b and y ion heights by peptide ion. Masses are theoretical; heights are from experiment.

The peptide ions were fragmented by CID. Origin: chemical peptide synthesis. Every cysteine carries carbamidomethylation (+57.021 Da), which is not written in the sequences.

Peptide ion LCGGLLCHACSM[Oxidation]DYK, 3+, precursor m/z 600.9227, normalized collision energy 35
213.11,1 "y3++";
274.12,6 "b2+";
286.62,1 "y4++";
310.18,7 "y2+";
330.14,1 "y5++";
331.14,1 "b3+";
388.16,1 "b4+";
410.15,1 "y6++";
425.20,1 "y3+";
445.67,1 "y7++";
456.21,1 "b8++";
491.73,1 "b9++";
501.25,1 "b5+";
514.20,1 "y8++";
571.75,3 "b10++";
572.24,1 "y4+";
614.33,1 "b6+";
615.26,1 "b11++";
650.76,6 "y10++";
659.27,1 "y5+";
688.78,1 "b12++";
707.30,2 "y11++";
735.81,6 "y12++";
746.30,15 "b13++";
764.32,100 "y13++";
774.36,1 "b7+";
819.30,2 "y6+";
827.83,1 "b14++";
844.34,20 "y14++";
890.34,1 "y7+";
911.42,1 "b8+";
982.46,1 "b9+";
1027.40,1 "y8+";
1142.49,1 "b10+";
1187.43,1 "y9+";
1229.52,1 "b11+";
1300.51,1 "y10+"

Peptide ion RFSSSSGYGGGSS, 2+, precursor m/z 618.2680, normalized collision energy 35
193.08,4 "y2+";
250.10,2 "y3+";
304.18,4 "b2+";
307.12,3 "y4+";
355.17,1 "b7++";
364.15,26 "y5+";
391.21,8 "b3+";
436.70,1 "b8++";
465.21,1 "b9++";
478.24,10 "b4+";
493.72,7 "b10++";
522.23,23 "b11++";
527.21,11 "y6+";
565.75,100 "b12++";
584.23,15 "y7+";
652.30,21 "b6+";
671.26,11 "y8+";
709.33,16 "b7+";
758.30,6 "y9+";
845.33,7 "y10+";
872.39,93 "b8+";
929.41,28 "b9+";
932.36,4 "y11+";
986.43,21 "b10+";
1043.45,34 "b11+";
1079.43,1 "y12+";
1130.49,3 "b12+"

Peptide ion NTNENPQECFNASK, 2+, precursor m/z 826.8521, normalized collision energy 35
234.14,1 "y2+";
305.18,4 "y3+";
330.14,1 "b3+";
419.22,7 "y4+";
428.19,1 "y7++";
459.18,13 "b4+";
492.22,1 "y8++";
540.74,3 "y9++";
566.29,8 "y5+";
573.23,20 "b5+";
597.76,3 "y10++";
662.29,1 "y11++";
670.28,1 "b6+";
719.31,23 "y12++";
726.32,26 "y6+";
769.83,8 "y13++";
798.34,5 "b7+";
855.37,13 "y7+";
927.38,7 "b8+";
983.43,4 "y8+";
1080.48,100 "y9+";
1087.41,3 "b9+";
1194.52,42 "y10+";
1234.48,5 "b10+";
1323.56,10 "y11+";
1348.52,4 "b11+";
1419.56,5 "b12+";
1437.61,4 "y12+";
1506.59,3 "b13+"

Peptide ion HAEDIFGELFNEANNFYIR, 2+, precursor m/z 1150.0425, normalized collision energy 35
338.15,2 "b3+";
451.27,18 "y3+";
453.17,31 "b4+";
506.74,1 "b9++";
566.26,37 "b5+";
570.78,1 "y9++";
580.27,1 "b10++";
598.33,18 "y4+";
637.30,1 "b11++";
644.31,1 "y10++";
712.38,21 "y5+";
713.33,54 "b6+";
770.35,13 "b7+";
794.36,1 "b14++";
826.42,42 "y6+";
851.38,1 "b15++";
867.42,2 "y14++";
897.46,72 "y7+";
899.39,69 "b8+";
923.96,1 "y15++";
924.91,1 "b16++";
981.47,1 "y16++";
1006.44,2 "b17++";
1012.47,72 "b9+";
1026.50,39 "y8+";
1081.51,2 "y18++";
1140.54,82 "y9+";
1159.54,22 "b10+";
1273.58,20 "b11+";
1287.61,100 "y10+";
1400.70,80 "y11+";
1402.63,58 "b12+";
1473.66,21 "b13+";
1529.74,22 "y12+";
1586.76,96 "y13+";
1587.71,96 "b14+";
1701.75,10 "b15+";
1733.83,80 "y14+";
1846.91,25 "y15+";
1848.82,25 "b16+";
1961.94,23 "y16+"

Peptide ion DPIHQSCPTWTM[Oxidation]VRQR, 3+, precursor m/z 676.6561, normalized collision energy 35
213.09,1 "b2+";
232.12,1 "b4++";
296.15,1 "b5++";
303.18,1 "y2+";
326.17,4 "b3+";
353.19,1 "y5++";
403.72,1 "y6++";
459.28,1 "y3+";
463.23,10 "b4+";
468.21,1 "b8++";
496.76,1 "y7++";
547.28,36 "y8++";
591.29,9 "b5+";
595.81,12 "y9++";
662.29,3 "b11++";
705.38,1 "y5+";
719.34,50 "y11++";
783.37,85 "y12++";
785.34,1 "b13++";
806.43,1 "y6+";
838.35,3 "b7+";
851.90,100 "y13++";
908.44,11 "y14++";
927.42,2 "b15++";
956.97,1 "y15++";
992.51,1 "y7+";
1036.45,1 "b9+";
1093.56,1 "y8+";
1323.58,1 "b11+"

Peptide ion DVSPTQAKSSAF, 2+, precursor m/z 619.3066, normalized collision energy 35
166.09,1 "y1+";
215.10,9 "b2+";
237.12,5 "y2+";
302.13,13 "b3+";
324.16,1 "y3+";
369.69,1 "y7++";
399.19,1 "b4+";
411.19,7 "y4+";
414.22,2 "b8++";
420.22,3 "y8++";
468.74,99 "y9++";
500.24,2 "b5+";
501.25,2 "b10++";
512.26,100 "y10++";
536.77,55 "b11++";
539.28,15 "y5+";
561.79,4 "y11++";
610.32,42 "y6+";
628.29,3 "b6+";
699.33,10 "b7+";
738.38,7 "y7+";
827.43,5 "b8+";
839.43,4 "y8+";
914.46,3 "b9+";
936.48,51 "y9+";
1001.49,10 "b10+";
1023.51,29 "y10+";
1072.53,23 "b11+";
1122.58,1 "y11+"

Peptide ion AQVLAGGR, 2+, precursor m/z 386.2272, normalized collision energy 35
175.12,38 "y1+";
200.10,64 "b2+";
232.14,7 "y2+";
237.15,3 "y5++";
289.16,25 "y3+";
299.17,73 "b3+";
360.20,62 "y4+";
412.26,41 "b4+";
473.28,100 "y5+";
483.29,12 "b5+";
540.31,10 "b6+";
572.35,86 "y6+";
597.34,14 "b7+";
700.41,1 "y7+"

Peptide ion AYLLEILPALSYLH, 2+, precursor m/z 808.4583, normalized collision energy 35
235.11,1 "b2+";
269.16,1 "y2+";
348.19,8 "b3+";
432.22,5 "y3+";
461.28,7 "b4+";
519.26,14 "y4+";
578.32,2 "y10++";
590.32,9 "b5+";
632.34,3 "y5+";
691.41,4 "y12++";
703.38,73 "y6+";
703.40,73 "b6+";
800.43,100 "y7+";
816.49,10 "b7+";
913.51,50 "y8+";
913.54,50 "b8+";
984.58,7 "b9+";
1026.60,29 "y9+";
1097.66,8 "b10+";
1155.64,25 "y10+";
1184.69,4 "b11+";
1268.72,9 "y11+";
1347.76,1 "b12+";
1460.84,4 "b13+"

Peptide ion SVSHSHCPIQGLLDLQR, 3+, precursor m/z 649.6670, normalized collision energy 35
187.11,1 "b2+";
266.15,1 "y4++";
274.14,8 "b3+";
303.18,6 "y2+";
318.15,1 "b6++";
379.23,3 "y6++";
398.16,10 "b7++";
411.20,6 "b4+";
416.26,26 "y3+";
446.69,12 "b8++";
471.77,4 "y8++";
498.23,7 "b5+";
503.23,75 "b9++";
528.31,2 "y9++";
531.29,38 "y4+";
567.26,66 "b10++";
576.84,45 "y10++";
595.77,56 "b11++";
635.29,15 "b6+";
644.37,34 "y5+";
652.31,2 "b12++";
656.86,3 "y11++";
708.86,41 "b13++";
725.39,5 "y12++";
757.46,19 "y6+";
766.37,25 "b14++";
768.90,11 "y13++";
795.32,32 "b7+";
814.48,100 "y7+";
822.91,9 "b15++";
837.43,57 "y14++";
880.95,24 "y15++";
886.94,13 "b16++";
892.37,4 "b8+";
942.54,65 "y8+";
1005.46,20 "b9+";
1055.62,3 "y9+";
1133.52,4 "b10+";
1152.67,7 "y10+";
1190.54,2 "b11+";
1303.62,1 "b12+"